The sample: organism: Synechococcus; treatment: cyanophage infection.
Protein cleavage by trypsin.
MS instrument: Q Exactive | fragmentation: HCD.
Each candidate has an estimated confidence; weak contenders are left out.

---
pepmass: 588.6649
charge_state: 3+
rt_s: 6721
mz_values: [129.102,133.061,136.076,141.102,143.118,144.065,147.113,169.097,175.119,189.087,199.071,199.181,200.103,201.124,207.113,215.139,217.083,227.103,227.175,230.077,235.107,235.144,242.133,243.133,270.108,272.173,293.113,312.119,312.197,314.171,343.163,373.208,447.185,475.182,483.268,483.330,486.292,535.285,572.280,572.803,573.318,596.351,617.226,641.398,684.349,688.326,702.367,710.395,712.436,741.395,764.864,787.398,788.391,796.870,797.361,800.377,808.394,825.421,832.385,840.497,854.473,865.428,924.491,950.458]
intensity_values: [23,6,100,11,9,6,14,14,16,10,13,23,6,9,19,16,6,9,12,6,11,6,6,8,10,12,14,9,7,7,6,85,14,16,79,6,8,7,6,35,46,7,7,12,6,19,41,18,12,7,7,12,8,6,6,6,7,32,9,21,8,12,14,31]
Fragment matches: 141.102: b3-H2O^2, 175.119: y1, 272.173: y2, 312.197: b7-H2O^2, 343.163: QVN[Deamidated] internal, 483.268: y4, 483.330: b5, 596.351: y5, 641.398: b7, 710.395: y6, 712.436: b8, 808.394: y7-NH3, 825.421: y7, 840.497: b9, 924.491: y8
Interpretation: KVAALTGAQVN[Deamidated]NLPNPR
Estimated probability: 98%
Elemental formula: C76H130N24O24 | Calculated monoisotopic mass: 1762.9690 Da | Precursor neutral mass: 1762.973 Da